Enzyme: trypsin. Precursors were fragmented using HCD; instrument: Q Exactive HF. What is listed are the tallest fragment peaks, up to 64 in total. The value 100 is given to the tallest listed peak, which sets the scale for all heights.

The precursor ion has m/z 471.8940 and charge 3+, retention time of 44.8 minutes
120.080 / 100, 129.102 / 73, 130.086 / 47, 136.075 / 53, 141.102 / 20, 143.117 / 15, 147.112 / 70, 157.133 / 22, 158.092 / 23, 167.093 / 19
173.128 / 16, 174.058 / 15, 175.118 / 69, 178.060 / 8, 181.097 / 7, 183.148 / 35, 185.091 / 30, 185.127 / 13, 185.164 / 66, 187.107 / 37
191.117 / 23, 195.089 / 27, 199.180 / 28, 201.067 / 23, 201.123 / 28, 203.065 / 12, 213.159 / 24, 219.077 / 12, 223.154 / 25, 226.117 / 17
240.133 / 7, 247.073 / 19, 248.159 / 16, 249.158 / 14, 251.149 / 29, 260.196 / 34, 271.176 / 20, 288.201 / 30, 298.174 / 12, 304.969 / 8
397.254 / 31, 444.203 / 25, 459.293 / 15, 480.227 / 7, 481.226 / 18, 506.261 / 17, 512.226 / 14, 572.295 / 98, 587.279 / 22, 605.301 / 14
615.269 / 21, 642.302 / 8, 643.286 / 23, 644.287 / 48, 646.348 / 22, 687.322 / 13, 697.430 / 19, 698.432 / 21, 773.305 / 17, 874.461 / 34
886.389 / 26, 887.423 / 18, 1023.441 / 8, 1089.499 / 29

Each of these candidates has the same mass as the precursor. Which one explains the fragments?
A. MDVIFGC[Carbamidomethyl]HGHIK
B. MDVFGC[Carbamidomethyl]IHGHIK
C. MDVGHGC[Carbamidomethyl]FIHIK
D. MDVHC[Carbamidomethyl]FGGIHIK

The answer is MDVGHGC[Carbamidomethyl]FIHIK, option C. Tally of matched b and y ions: 4 for A, 4 for B, 6 for C and 4 for D.

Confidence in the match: 99%
Fragment assignments: [(147.11, "y1"), (260.20, "y2"), (397.25, "y3"), (874.46, "y7"), (506.26, "y8^2+"), (247.07, "b2"), (129.10, "y1-H2O"), (130.09, "y1-NH3"), (219.08, "a2"), (120.08, "imm. F")]